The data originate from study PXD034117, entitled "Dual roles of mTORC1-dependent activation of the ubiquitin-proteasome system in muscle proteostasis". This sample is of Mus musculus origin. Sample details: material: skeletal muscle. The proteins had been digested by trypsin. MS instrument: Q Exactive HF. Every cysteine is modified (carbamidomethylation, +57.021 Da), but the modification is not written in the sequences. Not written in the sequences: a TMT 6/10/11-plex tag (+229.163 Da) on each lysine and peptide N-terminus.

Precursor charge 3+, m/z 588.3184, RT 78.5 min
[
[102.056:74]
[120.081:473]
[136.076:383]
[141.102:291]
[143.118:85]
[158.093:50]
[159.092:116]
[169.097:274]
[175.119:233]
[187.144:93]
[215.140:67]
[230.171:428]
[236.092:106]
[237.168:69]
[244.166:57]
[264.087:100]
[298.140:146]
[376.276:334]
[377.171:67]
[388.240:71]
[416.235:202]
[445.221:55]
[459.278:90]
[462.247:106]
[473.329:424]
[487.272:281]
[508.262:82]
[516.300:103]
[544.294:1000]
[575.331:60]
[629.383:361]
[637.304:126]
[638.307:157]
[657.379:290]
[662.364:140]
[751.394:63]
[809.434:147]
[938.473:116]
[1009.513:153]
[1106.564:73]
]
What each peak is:
m/z 175.119: y1
m/z 462.247: y3
m/z 575.331: y4
m/z 662.364: y5
m/z 809.434: y6
m/z 938.473: y7
m/z 1009.513: y8
m/z 1106.564: y9
m/z 416.235: b2
m/z 487.272: b3
m/z 544.294: b4
m/z 657.379: b5
m/z 158.093: y1-NH3
m/z 445.221: y3-NH3
m/z 388.240: a2
m/z 459.278: a3
m/z 516.300: a4
m/z 629.383: a5
m/z 141.102: int(PA-CO)
m/z 169.097: int(PA)
m/z 298.140: int(PAE)
m/z 102.056: imm(E)
m/z 120.081: imm(F)
m/z 159.092: imm(W)
m/z 230.171: intact tag
Leading candidate: GEAGIPAEFSIWTR
Probability: 99%
Calculated monoisotopic mass: 1761.9253 Da
Bonds covered: 11 of 13
Protein: Filamin-B (Flnb, Q80X90)
Protein positions: 2206-2219